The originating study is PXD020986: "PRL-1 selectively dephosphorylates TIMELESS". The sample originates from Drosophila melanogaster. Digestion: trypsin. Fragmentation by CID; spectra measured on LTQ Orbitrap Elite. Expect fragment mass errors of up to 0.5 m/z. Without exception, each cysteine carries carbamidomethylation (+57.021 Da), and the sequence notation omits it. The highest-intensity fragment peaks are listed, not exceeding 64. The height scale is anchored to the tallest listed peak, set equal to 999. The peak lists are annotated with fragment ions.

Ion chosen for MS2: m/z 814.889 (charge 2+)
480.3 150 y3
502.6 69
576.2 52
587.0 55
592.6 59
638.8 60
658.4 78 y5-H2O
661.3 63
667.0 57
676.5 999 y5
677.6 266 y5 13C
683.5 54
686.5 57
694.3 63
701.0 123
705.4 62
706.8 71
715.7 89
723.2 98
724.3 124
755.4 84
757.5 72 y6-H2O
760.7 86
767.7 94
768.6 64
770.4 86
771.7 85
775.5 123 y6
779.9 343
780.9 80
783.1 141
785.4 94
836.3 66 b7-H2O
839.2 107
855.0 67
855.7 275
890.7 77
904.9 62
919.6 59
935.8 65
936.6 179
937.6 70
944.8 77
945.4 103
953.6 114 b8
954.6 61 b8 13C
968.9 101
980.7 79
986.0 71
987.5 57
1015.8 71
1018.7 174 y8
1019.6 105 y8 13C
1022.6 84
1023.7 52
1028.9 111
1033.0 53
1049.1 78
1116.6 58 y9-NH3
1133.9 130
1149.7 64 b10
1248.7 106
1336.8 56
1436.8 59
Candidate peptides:
1. YAFNDENVPVWFK, 0.90
Modifications: none
Elemental formula: C79H105N17O21
Intensity explained: 34%
Bond coverage: 4 of 12
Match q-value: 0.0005
Protein match: Putative rRNA methyltransferase (dSpb1, Q9VXK5)
Precursor neutral mass: 1627.763 Da